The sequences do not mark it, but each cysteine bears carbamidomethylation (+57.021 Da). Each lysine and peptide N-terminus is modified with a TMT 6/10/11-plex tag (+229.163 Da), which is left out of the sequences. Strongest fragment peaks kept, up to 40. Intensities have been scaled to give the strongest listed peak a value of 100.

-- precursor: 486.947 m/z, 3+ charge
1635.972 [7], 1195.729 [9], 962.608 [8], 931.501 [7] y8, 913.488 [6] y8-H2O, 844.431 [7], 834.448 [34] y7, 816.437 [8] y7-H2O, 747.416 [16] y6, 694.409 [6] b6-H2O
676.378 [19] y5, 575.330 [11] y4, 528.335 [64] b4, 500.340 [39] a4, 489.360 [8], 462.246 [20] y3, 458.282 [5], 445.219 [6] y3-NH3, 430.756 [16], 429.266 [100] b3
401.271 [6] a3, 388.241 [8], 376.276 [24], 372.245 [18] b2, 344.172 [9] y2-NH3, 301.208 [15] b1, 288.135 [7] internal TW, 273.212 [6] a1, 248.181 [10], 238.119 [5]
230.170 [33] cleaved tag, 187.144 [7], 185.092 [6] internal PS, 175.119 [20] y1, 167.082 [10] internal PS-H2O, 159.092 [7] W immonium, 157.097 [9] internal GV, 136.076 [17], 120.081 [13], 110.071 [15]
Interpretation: AAGVPSATITWR
Reliability: almost certain, 99%
Modifications: only the fixed ones
Calculated mass: 1457.8194 Da

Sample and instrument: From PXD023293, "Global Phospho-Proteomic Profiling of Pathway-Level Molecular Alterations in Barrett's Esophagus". The sample derives from Homo sapiens. Enzymatic digestion was performed using trypsin. Instrument | Q Exactive HF-X. Multiply charged fragments may be listed at their singly charged m/z, since the data were charge-deconvoluted.